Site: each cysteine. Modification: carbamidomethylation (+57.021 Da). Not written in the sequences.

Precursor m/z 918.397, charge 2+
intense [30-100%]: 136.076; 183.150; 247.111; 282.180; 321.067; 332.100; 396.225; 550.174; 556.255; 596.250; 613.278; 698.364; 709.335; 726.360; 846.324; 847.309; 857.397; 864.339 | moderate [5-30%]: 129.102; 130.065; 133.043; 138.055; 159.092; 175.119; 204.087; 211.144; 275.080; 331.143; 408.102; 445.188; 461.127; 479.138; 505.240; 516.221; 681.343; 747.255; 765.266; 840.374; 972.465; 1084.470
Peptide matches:
1. CCSAANTVPLANCGIMP - high
Modifications: only the fixed ones; Monoisotopic mass: 1834.7834 Da; Share of listed intensity explained: 52%; Bonds covered: 7 of 16; Source protein: Alpha-macroglobulin receptor-binding domain-containing protein (DPMN_108714, A0A9D4K9B6); Residues: 316-332; Measured neutral mass: 1834.779 Da; Cleavage: one end was not made by the enzyme
Fragment matches: 247.11 y2; 972.47 y9; 321.07 b2; 408.10 b3; 479.14 b4; 550.17 b5; 765.27 b7; 864.34 b8; 461.13 b4-H2O; 747.26 b7-H2O; 846.32 b8-H2O; 847.31 b8-NH3; 133.04 a1; 282.18 internal-PLA; 331.14 internal-CGI; 396.23 internal-PLAN; 445.19 internal-NCGI; 556.26 internal-PLANC; 613.28 internal-PLANCG

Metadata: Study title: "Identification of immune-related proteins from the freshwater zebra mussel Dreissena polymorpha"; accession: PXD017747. Source organism: Dreissena polymorpha. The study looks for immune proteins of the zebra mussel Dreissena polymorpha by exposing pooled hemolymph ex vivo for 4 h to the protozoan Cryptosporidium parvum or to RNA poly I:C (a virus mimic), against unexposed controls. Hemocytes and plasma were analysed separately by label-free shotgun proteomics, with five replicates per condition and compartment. Protease: trypsin. The instrument in this experiment was Q Exactive HF.